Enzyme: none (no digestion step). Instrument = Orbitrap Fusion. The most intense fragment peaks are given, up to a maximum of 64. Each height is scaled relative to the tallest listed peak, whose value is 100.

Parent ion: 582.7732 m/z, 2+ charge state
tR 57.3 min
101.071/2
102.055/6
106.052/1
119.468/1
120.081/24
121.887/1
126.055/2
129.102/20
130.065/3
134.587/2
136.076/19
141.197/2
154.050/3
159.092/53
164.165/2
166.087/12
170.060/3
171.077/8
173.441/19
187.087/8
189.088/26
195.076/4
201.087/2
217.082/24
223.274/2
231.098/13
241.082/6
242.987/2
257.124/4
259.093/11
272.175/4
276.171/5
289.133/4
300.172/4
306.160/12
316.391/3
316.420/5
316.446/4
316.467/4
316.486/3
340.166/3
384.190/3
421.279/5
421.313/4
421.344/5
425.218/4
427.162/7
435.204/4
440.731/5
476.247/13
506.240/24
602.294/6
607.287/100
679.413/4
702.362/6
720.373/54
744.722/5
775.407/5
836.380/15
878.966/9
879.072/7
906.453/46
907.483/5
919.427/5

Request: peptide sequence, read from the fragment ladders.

The precursor at m/z 582.7732, charge 2+, has a neutral mass of 1163.532 Da.

The y-ion series, read from the C-terminus, with a start of 19.018 (water plus a proton):
y2 306.160: +287.142 = a mass that would fit M + R, or T + W
y3 435.204: +129.044 = E
y4 506.240: +71.036 = A
y5 607.287: +101.047 = T
y6 720.373: +113.086 = L/I
y7 906.453: +186.080 = W
From the final y ion to the whole peptide (MH+): 258.09 = tentatively E + E

Result: <258.09>WLTAE<287.142>, incomplete where a mass is shown. Each L may be isoleucine.

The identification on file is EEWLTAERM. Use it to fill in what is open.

EE weighs 258.085, for the gap of 258.09.
RM weighs 287.142, for the gap of 287.142.
The whole peptide comes to 1163.528 Da, against 1163.532 measured.

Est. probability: 0.99
Ion assignments: a1 = 102.055, imm. W = 159.092, int AE = 201.087, a2 = 231.098, b2-H2O = 241.082, b2 = 259.093, int WL-CO = 272.175, y2-NH3 = 289.133, int WL = 300.172, y2 = 306.160, b3-H2O = 427.162, y3 = 435.204, y4 = 506.240, y5 = 607.287, y6-H2O = 702.362, y6 = 720.373, y7 = 906.453